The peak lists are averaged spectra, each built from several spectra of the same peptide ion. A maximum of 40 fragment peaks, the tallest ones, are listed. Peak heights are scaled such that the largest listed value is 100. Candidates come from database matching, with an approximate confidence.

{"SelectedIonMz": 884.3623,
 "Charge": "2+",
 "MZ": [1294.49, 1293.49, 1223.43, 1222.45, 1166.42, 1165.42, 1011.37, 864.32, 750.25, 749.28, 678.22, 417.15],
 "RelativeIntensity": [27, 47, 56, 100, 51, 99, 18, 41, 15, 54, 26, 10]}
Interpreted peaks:
y12 1222.45
y11 1165.42
y12 M+1 1223.43
y7 749.28
y11 M+1 1166.42
y13 1293.49
y8 864.32
y13 M+1 1294.49
y6 678.22
y9 1011.37
y7 M+1 750.25
Best match: GQC[+57.0215]EAGPGFDASAAC[+57.0215]NR
Certainty: probable
Intensity explained: 98%
Residues whose order the peaks leave open: G1-E4, P7-G8, S12-R17

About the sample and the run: The analysed material came from Zea mays. The method of fragmentation was HCD. MS2 resolution: low (0.5 m/z tolerance).